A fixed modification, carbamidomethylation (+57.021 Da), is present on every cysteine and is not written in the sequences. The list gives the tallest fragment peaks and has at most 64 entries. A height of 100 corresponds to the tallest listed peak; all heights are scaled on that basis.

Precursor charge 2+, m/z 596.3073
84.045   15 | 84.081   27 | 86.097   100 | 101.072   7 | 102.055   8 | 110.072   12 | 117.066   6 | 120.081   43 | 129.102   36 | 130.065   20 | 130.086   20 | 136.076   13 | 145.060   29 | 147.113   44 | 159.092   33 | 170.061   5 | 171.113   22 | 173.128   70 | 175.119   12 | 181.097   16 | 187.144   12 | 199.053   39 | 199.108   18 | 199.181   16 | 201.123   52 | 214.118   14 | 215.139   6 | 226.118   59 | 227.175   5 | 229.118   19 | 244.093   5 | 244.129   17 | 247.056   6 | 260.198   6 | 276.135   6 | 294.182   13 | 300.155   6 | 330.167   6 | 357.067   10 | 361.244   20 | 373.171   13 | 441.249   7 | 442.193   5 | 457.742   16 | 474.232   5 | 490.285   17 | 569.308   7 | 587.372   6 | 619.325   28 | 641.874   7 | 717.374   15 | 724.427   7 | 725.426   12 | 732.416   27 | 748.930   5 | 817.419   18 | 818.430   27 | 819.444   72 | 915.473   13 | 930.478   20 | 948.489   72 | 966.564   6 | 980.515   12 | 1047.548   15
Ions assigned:
m/z 147.113: y1+ +K
m/z 260.198: y2+ +L
m/z 361.244: y3+ +T
m/z 490.285: y4+ +E
m/z 619.325: y5+ +E
m/z 732.416: y6+ +L
m/z 819.444: y7+ +S
m/z 948.489: y8+ +E
m/z 1047.548: y9+ +V
m/z 145.060: b1+ +[+43.0058]-T
m/z 244.129: b2+ +V
m/z 373.171: b3+ +E
m/z 129.102: y1-H2O+
m/z 130.086: y1-NH3+
m/z 930.478: y8-H2O+
m/z 226.118: b2-H2O+
m/z 442.193: b4-H2O+
m/z 117.066: a1+
m/z 173.128: internal-SL-CO
m/z 187.144: internal-TL-CO
m/z 201.123: internal-SL
m/z 215.139: internal-TL
m/z 229.118: internal-VE
m/z 330.167: internal-ESL
m/z 84.045: E-H2O immonium
m/z 84.081: K-NH3 immonium
m/z 86.097: L/I immonium
m/z 102.055: E immonium
Interpretation: [+43.0058]-TVESLEETLK
Certainty: 99%
Mods: carbamylation on the N-terminus
Elemental formula: C50H86N12O21
Calculated mass: 1190.6030 Da
Bonds covered: 9 of 9
Species: Homo sapiens
Stretches of unproven order: none

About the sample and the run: The biological source of the sample is Homo sapiens. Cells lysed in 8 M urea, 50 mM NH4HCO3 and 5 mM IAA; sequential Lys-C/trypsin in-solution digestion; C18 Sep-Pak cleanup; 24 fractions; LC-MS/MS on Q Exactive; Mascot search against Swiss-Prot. Sample conditions: run type: fraction series; strain: MHCC97H; material: cells; health: hepatocellular carcinoma; method: Q Exactive, data-dependent LC-MS/MS; fraction: fraction 20. How were the ions fragmented? By HCD.